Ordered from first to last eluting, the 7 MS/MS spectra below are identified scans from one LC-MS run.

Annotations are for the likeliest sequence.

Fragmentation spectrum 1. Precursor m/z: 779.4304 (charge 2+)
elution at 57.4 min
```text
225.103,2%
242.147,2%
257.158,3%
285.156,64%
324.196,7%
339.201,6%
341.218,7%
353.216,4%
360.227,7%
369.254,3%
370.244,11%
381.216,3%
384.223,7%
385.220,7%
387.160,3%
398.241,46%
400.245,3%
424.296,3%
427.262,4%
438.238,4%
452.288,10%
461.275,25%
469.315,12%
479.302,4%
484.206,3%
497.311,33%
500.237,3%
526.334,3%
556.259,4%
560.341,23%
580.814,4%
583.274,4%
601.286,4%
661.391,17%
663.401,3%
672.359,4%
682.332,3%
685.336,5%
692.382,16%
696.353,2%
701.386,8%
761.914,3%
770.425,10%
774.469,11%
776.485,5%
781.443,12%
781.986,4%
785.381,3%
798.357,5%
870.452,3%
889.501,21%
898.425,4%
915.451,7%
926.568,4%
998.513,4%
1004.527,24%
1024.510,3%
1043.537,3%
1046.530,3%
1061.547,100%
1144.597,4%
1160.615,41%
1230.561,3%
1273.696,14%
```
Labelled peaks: 1061.547 [y10], 285.156 [b3], 398.241 [b4], 1160.615 [y11], 497.311 [b5], 461.275 [y4], 1004.527 [y9], 560.341 [y5], 889.501 [y8], 661.391 [y6], 692.382 [y13-H2O++], 1273.696 [y12], 469.315 [a5], 370.244 [a4], 774.469 [y7], 770.425 [precursor-H2O++], 701.386 [y13++], 341.218 [int(VQL)], 360.227 [y3], 580.814 [y11++], 479.302 [b5-H2O], 998.513 [b10], 1043.537 [y10-H2O], 257.158 [a3], 381.216 [b4-NH3]
Best hit: GVQLVGDDLTVTNVK - 0.99

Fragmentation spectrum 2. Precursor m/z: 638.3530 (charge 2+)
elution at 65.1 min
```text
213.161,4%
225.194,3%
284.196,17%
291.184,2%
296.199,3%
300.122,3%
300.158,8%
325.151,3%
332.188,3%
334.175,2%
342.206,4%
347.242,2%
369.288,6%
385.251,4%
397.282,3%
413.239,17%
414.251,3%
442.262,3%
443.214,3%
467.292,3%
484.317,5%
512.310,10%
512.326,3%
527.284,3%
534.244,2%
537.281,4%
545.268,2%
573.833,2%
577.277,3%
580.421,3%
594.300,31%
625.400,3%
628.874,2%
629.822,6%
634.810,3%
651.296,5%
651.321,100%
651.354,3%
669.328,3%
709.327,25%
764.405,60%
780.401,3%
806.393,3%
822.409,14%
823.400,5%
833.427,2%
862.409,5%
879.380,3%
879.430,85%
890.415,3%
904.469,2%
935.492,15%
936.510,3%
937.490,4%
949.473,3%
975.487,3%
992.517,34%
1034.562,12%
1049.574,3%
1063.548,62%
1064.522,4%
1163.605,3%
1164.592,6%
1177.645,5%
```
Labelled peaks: 651.321 [y6], 879.430 [y8], 1063.548 [y10], 764.405 [y7], 992.517 [y9], 594.300 [y5], 413.239 [int(LALD)], 284.196 [b3], 512.310 [b5], 300.158 [int(ALD)], 369.288 [a4], 862.409 [y8-NH3], 484.317 [a5], 537.281 [y4], 213.161 [b2], 937.490 [b10-NH3], 397.282 [b4], 625.400 [b6], 936.510 [b10-H2O], 975.487 [y9-NH3], 577.277 [y5-NH3]
Best hit: VLALDLGGTNFR - 0.99

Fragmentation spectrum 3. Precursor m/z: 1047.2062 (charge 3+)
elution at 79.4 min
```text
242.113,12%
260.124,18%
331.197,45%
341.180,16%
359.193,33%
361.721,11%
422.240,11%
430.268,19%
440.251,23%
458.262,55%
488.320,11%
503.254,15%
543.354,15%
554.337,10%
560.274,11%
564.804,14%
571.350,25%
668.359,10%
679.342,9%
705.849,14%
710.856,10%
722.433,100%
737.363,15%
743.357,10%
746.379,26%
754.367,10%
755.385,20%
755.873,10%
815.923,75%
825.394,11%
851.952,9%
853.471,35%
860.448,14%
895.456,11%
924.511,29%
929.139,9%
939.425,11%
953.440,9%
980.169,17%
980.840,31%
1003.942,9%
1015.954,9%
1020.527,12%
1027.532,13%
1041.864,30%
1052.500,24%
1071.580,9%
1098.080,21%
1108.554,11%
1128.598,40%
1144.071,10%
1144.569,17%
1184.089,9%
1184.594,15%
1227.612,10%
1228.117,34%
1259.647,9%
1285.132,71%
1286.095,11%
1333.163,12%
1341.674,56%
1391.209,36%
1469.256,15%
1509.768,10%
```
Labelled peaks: 722.433 [y6], 815.923 [y14++], 1285.132 [y24++], 1341.674 [y25++], 458.262 [b5], 331.197 [a4], 1128.598 [y10], 1391.209 [y26++], 853.471 [y7], 359.193 [b4], 924.511 [y8], 746.379 [b16-H2O++], 571.350 [b6], 440.251 [b5-H2O], 1098.080 [y20++], 755.385 [b16++], 430.268 [a5], 260.124 [b3], 1144.569 [b23++ isotope], 341.180 [b4-H2O], 1184.594 [b13-H2O], 1469.256 [y28++], 543.354 [a6], 503.254 [int(PIYE)], 705.849 [b15++], 860.448 [b18++], 564.804 [y10++], 242.113 [b3-H2O], 1333.163 [y25-NH3++], 361.721 [y6++], 560.274 [int(PIYEG)], 1108.554 [b22++], 488.320 [y4], 668.359 [b7-H2O], 710.856 [y12++], 1144.071 [b23++], 1227.612 [y23++], 1509.768 [b16], 1184.089 [y22++], 1071.580 [y9]
Best hit: TTGVVLDSGDGVTHAVPIYEGFAMPHSILR - 0.99

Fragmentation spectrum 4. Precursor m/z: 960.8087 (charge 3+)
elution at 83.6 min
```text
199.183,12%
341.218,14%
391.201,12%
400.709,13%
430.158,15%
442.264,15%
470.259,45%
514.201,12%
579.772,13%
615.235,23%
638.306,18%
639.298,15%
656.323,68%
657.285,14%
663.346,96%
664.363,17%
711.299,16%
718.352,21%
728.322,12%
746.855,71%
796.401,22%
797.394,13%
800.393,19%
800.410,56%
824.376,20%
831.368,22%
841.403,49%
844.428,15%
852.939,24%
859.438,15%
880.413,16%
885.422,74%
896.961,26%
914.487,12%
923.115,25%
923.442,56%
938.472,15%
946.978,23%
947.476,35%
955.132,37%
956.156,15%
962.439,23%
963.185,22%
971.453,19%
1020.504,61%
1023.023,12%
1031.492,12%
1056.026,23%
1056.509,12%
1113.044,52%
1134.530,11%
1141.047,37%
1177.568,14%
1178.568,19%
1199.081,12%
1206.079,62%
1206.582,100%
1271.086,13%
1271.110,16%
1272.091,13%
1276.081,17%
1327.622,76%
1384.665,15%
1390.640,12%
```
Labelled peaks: 1206.582 [b22-H2O++], 663.346 [y5], 1327.622 [y23++], 885.422 [y23+++], 746.855 [y12++], 656.323 [b6], 1206.079 [y21++], 1020.504 [y17++], 800.410 [y6], 923.442 [y24+++ isotope], 1113.044 [y19++], 841.403 [b8], 470.259 [b4], 955.132 [precursor-NH3+++], 947.476 [y16++ isotope], 923.115 [y24+++], 852.939 [y14++], 946.978 [y16++], 1056.026 [y18++], 796.401 [y13++], 718.352 [y11++], 824.376 [b8-NH3], 971.453 [b9-NH3], 638.306 [b6-H2O], 430.158 [int(NEGE)], 639.298 [b6-NH3], 442.264 [a4], 844.428 [y14-NH3++], 938.472 [y16-NH3++], 341.218 [b3], 1177.568 [y20++], 400.709 [y6++], 199.183 [a2]
Best hit: LINEGENAFTSLVGTEEYIHPDLYR - 0.99

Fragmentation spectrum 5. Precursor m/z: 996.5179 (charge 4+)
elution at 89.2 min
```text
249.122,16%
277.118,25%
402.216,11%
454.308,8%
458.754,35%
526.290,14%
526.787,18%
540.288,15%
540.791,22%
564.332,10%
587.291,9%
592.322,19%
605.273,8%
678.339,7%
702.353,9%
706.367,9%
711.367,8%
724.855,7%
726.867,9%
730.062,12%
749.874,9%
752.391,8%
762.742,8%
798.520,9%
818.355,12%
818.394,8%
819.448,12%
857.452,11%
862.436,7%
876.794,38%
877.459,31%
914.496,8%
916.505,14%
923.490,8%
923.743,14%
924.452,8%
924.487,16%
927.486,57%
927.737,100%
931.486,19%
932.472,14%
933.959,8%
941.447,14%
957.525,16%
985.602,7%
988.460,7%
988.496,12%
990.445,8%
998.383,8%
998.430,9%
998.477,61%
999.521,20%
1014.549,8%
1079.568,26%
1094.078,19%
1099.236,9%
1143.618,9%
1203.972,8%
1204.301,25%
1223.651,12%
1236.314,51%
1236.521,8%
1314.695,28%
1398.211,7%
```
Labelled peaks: 927.737 [y32++++ isotope], 927.486 [y32++++], 1236.314 [y32+++], 876.794 [y23+++], 1314.695 [y23++], 1204.301 [y31+++ isotope], 277.118 [b2], 1094.078 [y18++], 592.322 [int(PPLFH)], 957.525 [y16++], 249.122 [a2], 857.452 [y14++], 798.520 [y7], 706.367 [int(PLFHPN)], 726.867 [b12++], 1143.618 [y19++], 762.742 [y19+++], 1203.972 [y31+++], 678.339 [b11++]
Best hit: FEPPLFHPNIYPSGTVC(+57.02)LSLLDEEKDWRPAITIK - 0.90

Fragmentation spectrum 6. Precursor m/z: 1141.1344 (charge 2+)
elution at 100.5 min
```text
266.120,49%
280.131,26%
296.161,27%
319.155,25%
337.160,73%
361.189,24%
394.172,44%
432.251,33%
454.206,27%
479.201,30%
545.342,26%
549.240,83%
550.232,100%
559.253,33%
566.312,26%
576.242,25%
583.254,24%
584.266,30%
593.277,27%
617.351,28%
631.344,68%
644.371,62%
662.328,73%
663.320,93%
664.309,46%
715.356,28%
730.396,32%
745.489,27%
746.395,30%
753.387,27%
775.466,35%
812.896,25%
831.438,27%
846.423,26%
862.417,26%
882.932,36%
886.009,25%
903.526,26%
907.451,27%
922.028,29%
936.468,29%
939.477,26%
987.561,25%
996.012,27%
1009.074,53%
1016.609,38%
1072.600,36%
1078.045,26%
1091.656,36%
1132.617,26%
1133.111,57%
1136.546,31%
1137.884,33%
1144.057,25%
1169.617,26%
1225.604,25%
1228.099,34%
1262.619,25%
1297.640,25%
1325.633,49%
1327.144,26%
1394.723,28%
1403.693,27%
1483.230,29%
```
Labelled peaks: 549.240 [b5], 337.160 [b3], 662.328 [b6], 1133.111 [precursor-NH3++ isotope], 1016.609 [y9], 1072.600 [y19++], 775.466 [y7], 1132.617 [precursor-NH3++], 903.526 [y8]
Best hit: HQAPDLYLDVLLQSLSILSR - 0.90

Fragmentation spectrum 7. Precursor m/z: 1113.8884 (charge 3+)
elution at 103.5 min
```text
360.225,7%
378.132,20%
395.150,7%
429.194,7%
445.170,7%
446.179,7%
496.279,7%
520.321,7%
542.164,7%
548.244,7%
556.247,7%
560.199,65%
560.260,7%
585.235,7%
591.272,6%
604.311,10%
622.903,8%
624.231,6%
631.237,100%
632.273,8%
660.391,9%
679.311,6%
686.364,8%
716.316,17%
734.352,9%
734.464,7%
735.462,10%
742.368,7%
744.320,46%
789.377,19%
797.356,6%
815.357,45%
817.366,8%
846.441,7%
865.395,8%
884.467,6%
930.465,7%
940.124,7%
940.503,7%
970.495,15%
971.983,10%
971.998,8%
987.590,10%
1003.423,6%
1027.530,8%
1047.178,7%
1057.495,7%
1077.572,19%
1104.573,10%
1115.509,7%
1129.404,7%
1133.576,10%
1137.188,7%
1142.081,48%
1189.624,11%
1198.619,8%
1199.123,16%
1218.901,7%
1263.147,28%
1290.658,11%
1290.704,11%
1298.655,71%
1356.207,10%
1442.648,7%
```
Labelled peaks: 631.237 [b6], 1298.655 [y22++], 560.199 [b5], 1142.081 [y19++], 744.320 [b7], 815.357 [b8], 1263.147 [y21++], 378.132 [int(FDD)], 1077.572 [y18++], 1199.123 [y20++ isotope], 970.495 [y16++], 1189.624 [y20-H2O++], 1133.576 [y19-NH3++], 987.590 [y8], 660.391 [y5], 1198.619 [y20++], 445.170 [b4], 1057.495 [b10], 797.356 [b8-H2O]
Best hit: (-17.03)-QAFDDAIAELETLNEDTYKDSTLIMQLLR - 0.90

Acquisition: The sample under study is from Adineta vaga. Conditions of this sample: material: whole animal soluble protein extract. Protease for the digest: trypsin. Acquisition was done on timsTOF Pro.